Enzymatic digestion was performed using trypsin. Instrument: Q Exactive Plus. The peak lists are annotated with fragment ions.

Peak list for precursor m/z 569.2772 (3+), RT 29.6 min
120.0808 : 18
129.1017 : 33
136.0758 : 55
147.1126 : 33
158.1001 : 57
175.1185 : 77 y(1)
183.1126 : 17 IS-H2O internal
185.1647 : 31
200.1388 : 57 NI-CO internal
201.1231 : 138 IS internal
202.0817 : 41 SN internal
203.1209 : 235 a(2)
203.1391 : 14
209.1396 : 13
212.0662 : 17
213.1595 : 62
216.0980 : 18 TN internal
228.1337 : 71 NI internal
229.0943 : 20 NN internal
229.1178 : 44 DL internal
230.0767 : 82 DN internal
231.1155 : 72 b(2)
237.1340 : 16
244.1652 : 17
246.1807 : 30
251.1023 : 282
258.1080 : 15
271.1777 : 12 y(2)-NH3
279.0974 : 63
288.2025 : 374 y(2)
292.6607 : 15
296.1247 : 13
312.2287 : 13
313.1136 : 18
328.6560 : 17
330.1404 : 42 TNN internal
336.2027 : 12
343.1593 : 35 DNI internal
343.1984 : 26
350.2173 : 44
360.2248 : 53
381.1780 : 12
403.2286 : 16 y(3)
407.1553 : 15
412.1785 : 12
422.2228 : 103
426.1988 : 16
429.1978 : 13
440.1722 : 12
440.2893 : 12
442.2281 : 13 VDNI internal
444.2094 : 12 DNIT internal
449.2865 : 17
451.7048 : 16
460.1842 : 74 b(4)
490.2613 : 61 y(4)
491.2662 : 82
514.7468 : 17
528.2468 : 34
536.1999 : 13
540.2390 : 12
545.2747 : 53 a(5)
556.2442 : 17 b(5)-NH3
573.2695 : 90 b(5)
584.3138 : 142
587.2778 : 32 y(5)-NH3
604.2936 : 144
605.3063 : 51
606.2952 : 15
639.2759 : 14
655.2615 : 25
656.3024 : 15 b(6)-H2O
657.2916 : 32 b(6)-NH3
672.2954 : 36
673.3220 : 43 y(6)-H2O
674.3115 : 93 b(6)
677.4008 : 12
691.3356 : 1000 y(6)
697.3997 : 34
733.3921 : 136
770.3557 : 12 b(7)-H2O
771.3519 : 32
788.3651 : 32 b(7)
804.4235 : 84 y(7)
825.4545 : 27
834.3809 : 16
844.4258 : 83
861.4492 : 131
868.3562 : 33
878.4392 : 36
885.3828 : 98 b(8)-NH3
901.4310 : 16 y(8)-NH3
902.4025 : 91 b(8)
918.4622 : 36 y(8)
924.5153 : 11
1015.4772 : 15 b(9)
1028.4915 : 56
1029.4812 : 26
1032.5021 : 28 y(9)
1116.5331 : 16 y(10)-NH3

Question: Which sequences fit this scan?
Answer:
- MVDNITNNISNSDLR - 99%

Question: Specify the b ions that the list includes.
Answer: b2, b4, b5, b6, b7, b8 and b9.

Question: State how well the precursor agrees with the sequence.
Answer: That is an error of -0.2 ppm, since the calculated m/z is 569.2773.

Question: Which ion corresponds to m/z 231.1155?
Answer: m/z 231.1155 is labelled b(2), which refers to the first 2 residues (MV), charge 1+.